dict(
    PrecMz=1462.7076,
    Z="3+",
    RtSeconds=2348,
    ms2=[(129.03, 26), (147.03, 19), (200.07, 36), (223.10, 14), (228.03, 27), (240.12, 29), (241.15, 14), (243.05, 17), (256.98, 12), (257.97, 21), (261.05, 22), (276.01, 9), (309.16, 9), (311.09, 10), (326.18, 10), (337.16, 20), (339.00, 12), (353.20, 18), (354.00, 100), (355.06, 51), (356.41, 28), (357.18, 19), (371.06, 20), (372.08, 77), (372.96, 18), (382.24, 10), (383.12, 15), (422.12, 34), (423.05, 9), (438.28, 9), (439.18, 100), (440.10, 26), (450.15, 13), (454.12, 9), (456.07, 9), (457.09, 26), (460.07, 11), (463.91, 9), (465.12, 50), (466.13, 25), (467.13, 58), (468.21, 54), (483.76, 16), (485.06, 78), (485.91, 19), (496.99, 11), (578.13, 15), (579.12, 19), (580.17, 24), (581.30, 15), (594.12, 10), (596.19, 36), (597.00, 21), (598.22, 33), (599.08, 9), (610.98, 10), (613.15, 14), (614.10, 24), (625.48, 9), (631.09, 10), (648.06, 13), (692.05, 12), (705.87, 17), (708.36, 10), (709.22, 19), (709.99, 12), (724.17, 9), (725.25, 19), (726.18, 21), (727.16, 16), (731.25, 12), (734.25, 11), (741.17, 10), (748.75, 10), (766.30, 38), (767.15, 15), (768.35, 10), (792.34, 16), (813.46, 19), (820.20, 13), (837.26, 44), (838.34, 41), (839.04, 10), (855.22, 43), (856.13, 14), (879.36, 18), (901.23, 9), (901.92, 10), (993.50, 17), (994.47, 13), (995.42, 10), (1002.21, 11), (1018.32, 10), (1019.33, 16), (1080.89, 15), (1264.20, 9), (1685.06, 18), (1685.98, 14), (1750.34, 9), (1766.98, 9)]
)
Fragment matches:
147.03 → y1
261.05 → y2
465.12 → y4
580.17 → y5
766.30 → y6
879.36 → y7
993.50 → y8
1685.06 → y31²⁺
257.97 → b2
372.08 → b3
485.06 → b4
614.10 → b5
855.22 → b7
1018.32 → b8
129.03 → y1-H2O
354.00 → b3-H2O
467.13 → b4-H2O
596.19 → b5-H2O
724.17 → b6-H2O
725.25 → b6-NH3
837.26 → b7-H2O
243.05 → y2-H2O or b4²⁺
372.96 → b3 iso1
485.91 → b4 iso1
767.15 → y6 iso1
856.13 → b7 iso1
994.47 → y8 iso1
What it could be:
  EQNIEQIYPVNALSFHNVYQTFATGGSDGIVNIWDGFNK (strong)
Mods: none | Molecular formula: C199H289N51O62 | Calculated mass: 4385.1029 Da | Explained intensity: 40% | Cleavages seen: 13 of 38 | Order not fixed by the main ion series: E1-Q2, Q6-I7, P9-V31, G36-F37

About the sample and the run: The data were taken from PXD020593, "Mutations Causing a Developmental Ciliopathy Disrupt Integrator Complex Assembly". The study's record names Drosophila melanogaster and Homo sapiens. Conditions of this sample: strain: S2. Digestion was done with trypsin. Instrument | Orbitrap Fusion. Fragment masses are of low resolution, good to about 0.5 m/z.